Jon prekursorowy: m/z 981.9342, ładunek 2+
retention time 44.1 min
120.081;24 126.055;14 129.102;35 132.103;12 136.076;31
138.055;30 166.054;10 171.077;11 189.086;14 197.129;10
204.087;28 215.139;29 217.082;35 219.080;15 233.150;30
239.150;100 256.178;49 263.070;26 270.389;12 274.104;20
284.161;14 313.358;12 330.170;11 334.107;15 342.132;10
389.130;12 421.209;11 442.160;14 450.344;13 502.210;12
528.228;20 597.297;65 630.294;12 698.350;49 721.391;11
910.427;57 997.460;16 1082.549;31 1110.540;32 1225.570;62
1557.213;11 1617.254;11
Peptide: VRPEDTPDSLDM[+15.9949]ADGDTL (very strong)
Calculated monoisotopic mass: 1961.8524 Da
Intensity explained: 70%
Backbone bonds with an ion: 9 of 17
Cleavage: one end was not made by the enzyme
What each peak is:
120.081;24 [unassigned] 126.055;14 [unassigned] 129.102;35 [unassigned] 132.103;12 [y1] 136.076;31 [unassigned]
138.055;30 [unassigned] 166.054;10 [unassigned] 171.077;11 [unassigned] 189.086;14 [internal DT-CO] 197.129;10 [unassigned]
204.087;28 [unassigned] 215.139;29 [y2-H2O] 217.082;35 [internal DT] 219.080;15 [internal M[+15.9949]A] 233.150;30 [y2]
239.150;100 [b2-NH3] 256.178;49 [b2] 263.070;26 [internal DM[+15.9949]] 270.389;12 [unassigned] 274.104;20 [internal GDT]
284.161;14 [unassigned] 313.358;12 [unassigned] 330.170;11 [y3-H2O] 334.107;15 [internal DM[+15.9949]A] 342.132;10 [internal PED]
389.130;12 [internal DGDT] 421.209;11 [unassigned] 442.160;14 [unassigned] 450.344;13 [unassigned] 502.210;12 [y5-H2O]
528.228;20 [internal PDSLD] 597.297;65 [b5] 630.294;12 [unassigned] 698.350;49 [b6] 721.391;11 [unassigned]
910.427;57 [b8] 997.460;16 [b9] 1082.549;31 [a10] 1110.540;32 [b10] 1225.570;62 [b11]
1557.213;11 [unassigned] 1617.254;11 [unassigned]

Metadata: Recorded for this sample: material: conidial surface peptides (trypsin shaving); medium: potato dextrose agar. Digestion of the proteins employed trypsin. The instrument in this experiment was Q Exactive HF.